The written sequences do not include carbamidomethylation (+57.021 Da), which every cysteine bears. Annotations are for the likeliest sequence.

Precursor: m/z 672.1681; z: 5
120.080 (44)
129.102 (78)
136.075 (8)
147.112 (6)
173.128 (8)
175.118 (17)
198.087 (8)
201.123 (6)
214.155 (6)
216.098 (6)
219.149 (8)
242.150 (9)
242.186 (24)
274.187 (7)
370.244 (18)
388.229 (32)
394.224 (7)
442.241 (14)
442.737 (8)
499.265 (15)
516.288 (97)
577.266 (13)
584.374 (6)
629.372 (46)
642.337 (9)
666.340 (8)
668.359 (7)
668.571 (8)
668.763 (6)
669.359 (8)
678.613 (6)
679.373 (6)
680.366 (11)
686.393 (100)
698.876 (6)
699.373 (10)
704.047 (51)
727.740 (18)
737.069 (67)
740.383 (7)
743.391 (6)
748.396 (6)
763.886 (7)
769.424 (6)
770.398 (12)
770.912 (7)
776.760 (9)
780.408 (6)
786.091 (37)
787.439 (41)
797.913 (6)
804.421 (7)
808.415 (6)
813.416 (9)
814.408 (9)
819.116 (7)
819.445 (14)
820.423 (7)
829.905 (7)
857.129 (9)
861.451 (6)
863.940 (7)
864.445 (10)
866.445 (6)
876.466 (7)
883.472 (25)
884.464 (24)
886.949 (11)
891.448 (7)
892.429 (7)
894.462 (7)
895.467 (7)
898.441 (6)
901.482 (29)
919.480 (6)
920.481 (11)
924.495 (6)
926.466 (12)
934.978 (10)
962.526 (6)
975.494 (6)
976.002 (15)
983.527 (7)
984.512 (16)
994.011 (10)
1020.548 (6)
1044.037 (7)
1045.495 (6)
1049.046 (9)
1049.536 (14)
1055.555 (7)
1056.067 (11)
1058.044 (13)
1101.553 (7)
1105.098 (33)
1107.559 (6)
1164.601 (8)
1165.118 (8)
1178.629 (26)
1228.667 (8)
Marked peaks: 175.118 = y1, 274.187 = y2, 388.229 = y3, 516.288 = y4, 629.372 = y5, 686.393 = y6, 787.439 = y7, 394.224 = y7++, 901.482 = y8, 242.186 = b2, 370.244 = b3, 584.374 = b5, 962.526 = b16++, 680.366 = b17+++, 704.047 = b18+++, 1105.098 = b19++, 737.069 = b19+++, 1178.629 = b20++, 786.091 = b20+++, 819.116 = b21+++, 857.129 = b22+++, 499.265 = y4-NH3, 669.359 = y6-NH3, 769.424 = y7-H2O, 883.472 = y8-H2O, 884.464 = y8-NH3, 442.241 = y8-H2O++, 442.737 = y8-NH3++, 983.527 = y9-NH3, 1228.667 = y11-H2O, 668.359 = parent-H2O^5, 198.087 = int NT-H2O, 214.155 = int QL-CO, 216.098 = int NT, 242.150 = int QL, 120.080 = imm(F), 819.445 = b21+++ M+1
Proposed sequence: LKQLTPNEIKELEHLHDAVFVNTGLQNVR at M+1 (prob. 95%)
Modifications: none
Molecular formula: C149H243N43O45
Calculated mass: 3354.8048 Da
Cleavages seen: 16 of 28
Precursor neutral mass: 3355.804 Da (M+1 peak)
Order not fixed by the main ion series: L1-K2, L4-T5, P6-H16

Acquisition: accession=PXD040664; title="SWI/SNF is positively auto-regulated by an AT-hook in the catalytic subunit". Origin (species): Saccharomyces cerevisiae. Experimental condition: material: purified SWI/SNF complex bound to nucleosomes; treatment: BS3 crosslinking; dose: 115 uM BS3; time: 2 h crosslinking. Digestion was done with trypsin. The measurements used LTQ Orbitrap Elite as the mass spectrometer and HCD for fragmentation.